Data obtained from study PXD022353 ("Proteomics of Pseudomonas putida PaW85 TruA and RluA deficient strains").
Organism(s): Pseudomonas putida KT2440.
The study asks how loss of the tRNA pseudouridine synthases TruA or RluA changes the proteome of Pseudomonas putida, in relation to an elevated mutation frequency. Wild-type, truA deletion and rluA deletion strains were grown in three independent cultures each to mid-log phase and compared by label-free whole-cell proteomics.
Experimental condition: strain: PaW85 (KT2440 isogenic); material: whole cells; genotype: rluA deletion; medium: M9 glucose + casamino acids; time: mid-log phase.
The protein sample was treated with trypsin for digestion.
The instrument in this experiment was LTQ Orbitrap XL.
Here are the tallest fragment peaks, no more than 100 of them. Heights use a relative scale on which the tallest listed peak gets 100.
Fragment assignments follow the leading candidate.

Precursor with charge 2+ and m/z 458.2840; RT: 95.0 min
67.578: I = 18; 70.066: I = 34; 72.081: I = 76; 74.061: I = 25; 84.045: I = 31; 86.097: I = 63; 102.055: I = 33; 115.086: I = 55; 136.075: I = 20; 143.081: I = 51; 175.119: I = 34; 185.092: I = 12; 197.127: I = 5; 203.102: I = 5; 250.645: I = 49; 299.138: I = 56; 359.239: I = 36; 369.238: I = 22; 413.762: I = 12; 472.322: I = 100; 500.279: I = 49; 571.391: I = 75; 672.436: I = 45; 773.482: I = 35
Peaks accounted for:
72.08: V immonium
74.06: T immonium
86.10: L/I immonium
115.09: a2
143.08: b2
175.12: y1
185.09: int(TT-H2O)
203.10: int(TT)
359.24: y3
413.76: y8-H2O^2
472.32: y4
571.39: y5
672.44: y6
773.48: y7
Putative IDs: {"AATTVLAIR": 0.99}
Modifications: none | Theoretical neutral mass: 914.5549 Da | Precursor mass error: -1.6 ppm | Cleavages seen: 6 of 8 | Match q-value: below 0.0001 | Protein: Glycerophosphoryl diester phosphodiesterase (ugpQ, Q88KY7) | Protein positions: 116-124 | Neutral mass: 914.553 Da | Residues whose order the peaks leave open: A7-I8